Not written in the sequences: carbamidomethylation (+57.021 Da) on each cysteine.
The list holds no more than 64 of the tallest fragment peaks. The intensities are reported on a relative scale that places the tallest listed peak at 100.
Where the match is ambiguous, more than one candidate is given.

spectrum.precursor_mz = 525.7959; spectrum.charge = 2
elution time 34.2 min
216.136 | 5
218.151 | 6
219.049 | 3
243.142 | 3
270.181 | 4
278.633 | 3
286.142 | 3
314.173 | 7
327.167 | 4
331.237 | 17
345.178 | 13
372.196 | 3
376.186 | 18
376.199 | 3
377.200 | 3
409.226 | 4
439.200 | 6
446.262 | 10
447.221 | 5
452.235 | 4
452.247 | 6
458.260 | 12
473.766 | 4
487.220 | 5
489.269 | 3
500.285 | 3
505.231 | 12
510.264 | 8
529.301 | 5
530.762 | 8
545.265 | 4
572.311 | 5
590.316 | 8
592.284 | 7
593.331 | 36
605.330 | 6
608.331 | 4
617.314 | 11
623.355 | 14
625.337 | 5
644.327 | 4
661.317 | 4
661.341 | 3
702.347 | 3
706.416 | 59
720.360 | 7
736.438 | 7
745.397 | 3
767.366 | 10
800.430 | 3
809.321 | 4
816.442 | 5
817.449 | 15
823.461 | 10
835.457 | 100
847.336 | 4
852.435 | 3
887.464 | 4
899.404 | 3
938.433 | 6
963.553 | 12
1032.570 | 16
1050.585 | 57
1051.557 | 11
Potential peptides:
1. SKELFDLAK (0.99)
Formula: C48H79N11O15
Precursor error: +1.5 ppm
Bonds covered: 7 of 8
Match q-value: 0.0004
Residues whose order the peaks leave open: A8-K9
Ions assigned:
y2: 218.15
y3: 331.24
y4: 446.26
y5: 593.33
y6: 706.42
y7: 835.46
y8: 963.55
b2: 216.14
b3: 345.18
b4: 458.26
b5: 605.33
b6: 720.36
y7-H2O: 817.45
y7-H2O^2+: 409.23
y8-NH3^2+: 473.77
b3-H2O: 327.17
b6-H2O: 702.35
parent: 1050.59
internal-LFD: 376.19
internal-LFDL: 489.27
internal-ELFD: 505.23

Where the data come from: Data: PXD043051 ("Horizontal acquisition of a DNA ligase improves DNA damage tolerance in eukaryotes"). The material is from Adineta vaga. The sample: material: whole animal soluble protein extract. The digesting enzyme was trypsin. The spectra were recorded on timsTOF Pro.